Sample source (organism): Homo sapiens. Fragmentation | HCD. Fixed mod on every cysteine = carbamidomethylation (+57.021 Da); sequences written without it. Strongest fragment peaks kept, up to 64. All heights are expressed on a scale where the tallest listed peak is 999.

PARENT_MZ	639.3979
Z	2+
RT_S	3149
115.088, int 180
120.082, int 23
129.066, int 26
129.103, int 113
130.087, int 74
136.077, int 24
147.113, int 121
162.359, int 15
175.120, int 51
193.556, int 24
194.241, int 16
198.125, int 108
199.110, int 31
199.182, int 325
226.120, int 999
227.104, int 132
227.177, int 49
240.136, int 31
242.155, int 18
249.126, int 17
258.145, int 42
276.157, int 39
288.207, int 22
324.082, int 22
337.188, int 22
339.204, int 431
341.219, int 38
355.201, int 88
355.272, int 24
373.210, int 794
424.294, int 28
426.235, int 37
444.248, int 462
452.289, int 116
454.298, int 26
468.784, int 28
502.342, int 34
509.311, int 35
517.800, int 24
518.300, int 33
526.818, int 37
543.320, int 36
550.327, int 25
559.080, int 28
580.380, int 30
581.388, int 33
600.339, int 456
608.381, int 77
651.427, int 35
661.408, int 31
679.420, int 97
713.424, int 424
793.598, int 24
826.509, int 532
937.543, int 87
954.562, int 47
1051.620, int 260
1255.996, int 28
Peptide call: LLPQLLGVAPEK
Confidence in the match: uncertain
Other candidates: LIPQLIGVAPEK (uncertain)
Identified fragments, assuming the first: y1-H2O = 129.103, y1-NH3 = 130.087, y1 = 147.113, internal-PQ-CO = 198.125, internal-PE-CO = 199.110, a2 = 199.182, internal-PQ = 226.120, internal-PE = 227.104, b2 = 227.177, y2-H2O = 258.145, y2 = 276.157, internal-LPQ = 339.204, internal-LGVA = 341.219, y3-H2O = 355.201, y3 = 373.210, a4 = 424.294, y4-H2O = 426.235, y4 = 444.248, b4 = 452.289, y9-H2O 2+ = 468.784, internal-PQLLG = 509.311, y10-NH3 2+ = 517.800, y5 = 543.320, y6 = 600.339, internal-PQLLGV = 608.381, y7 = 713.424, y8 = 826.509, y9-NH3 = 937.543, y9 = 954.562, y10 = 1051.620